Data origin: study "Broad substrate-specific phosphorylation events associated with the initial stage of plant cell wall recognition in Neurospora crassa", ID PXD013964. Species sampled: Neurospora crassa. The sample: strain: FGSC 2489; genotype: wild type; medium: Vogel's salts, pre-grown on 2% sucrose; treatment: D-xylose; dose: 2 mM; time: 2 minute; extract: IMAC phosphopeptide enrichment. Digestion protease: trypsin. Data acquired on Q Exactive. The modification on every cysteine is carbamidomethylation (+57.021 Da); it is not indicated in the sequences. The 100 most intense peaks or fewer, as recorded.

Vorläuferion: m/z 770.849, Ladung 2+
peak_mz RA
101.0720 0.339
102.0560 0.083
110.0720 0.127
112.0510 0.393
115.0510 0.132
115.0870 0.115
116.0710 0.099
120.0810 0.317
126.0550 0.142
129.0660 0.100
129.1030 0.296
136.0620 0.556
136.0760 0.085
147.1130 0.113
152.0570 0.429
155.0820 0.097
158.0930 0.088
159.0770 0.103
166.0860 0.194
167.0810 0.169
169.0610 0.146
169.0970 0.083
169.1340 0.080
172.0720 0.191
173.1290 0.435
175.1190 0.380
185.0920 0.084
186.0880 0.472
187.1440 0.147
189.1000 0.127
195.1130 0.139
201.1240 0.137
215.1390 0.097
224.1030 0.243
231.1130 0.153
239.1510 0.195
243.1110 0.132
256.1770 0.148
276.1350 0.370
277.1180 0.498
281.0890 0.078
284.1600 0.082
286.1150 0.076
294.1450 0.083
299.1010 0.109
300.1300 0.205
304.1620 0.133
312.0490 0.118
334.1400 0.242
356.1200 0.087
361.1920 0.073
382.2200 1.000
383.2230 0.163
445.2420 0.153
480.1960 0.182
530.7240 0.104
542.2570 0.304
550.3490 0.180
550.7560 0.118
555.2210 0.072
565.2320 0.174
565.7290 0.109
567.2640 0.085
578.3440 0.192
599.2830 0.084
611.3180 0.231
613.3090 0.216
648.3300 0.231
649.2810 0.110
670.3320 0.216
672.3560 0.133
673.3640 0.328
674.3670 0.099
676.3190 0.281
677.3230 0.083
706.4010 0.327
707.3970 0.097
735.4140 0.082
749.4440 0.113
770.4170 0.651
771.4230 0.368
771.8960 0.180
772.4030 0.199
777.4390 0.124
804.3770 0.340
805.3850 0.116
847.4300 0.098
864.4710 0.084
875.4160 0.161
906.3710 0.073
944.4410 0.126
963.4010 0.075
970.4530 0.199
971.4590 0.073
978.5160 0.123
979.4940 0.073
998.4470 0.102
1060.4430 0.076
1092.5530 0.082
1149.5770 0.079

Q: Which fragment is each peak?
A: 166.0860 y1 +F, 294.1450 y2 +Q, 256.1770 b2 +VR, 480.1960 b4 +GS(ph), 676.3190 b6 +PV, 804.3770 b7 +Q, 875.4160 b8 +A, 567.2640 b11++ +SNG, 276.1350 y2-H2O, 277.1180 y2-NH3, 334.1400 y3-NH3, 239.1510 b2-NH3, 382.2200 b4-H3PO4, 578.3440 b6-H3PO4, 706.4010 b7-H3PO4, 777.4390 b8-H3PO4, 864.4710 b9-H3PO4, 944.4410 b9-H2O, 978.5160 b10-H3PO4, 1092.5530 b12-H3PO4, 1149.5770 b13-H3PO4, 172.0720 internal-GGG, 243.1110 internal-GGQ, 286.1150 internal-NGGG, 300.1300 internal-GGGQ, 101.0720 Q immonium, 120.0810 F immonium, 383.2230 b4-H3PO4 isotope, 677.3230 b6 isotope, 805.3850 b7 isotope

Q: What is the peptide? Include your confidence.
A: VRGS(ph)PVQASNGGGQF (confident)

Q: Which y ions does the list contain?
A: y1 and y2.

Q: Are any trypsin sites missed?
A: Cleavage did not occur after R2; the total is 1.

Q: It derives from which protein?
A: Uncharacterized protein (NCU08134, Q7S4J7), residues 812 to 826.

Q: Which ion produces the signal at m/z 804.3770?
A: m/z 804.3770 corresponds to b7, i.e. the first 7 residues (VRGSPVQ), charge 1+.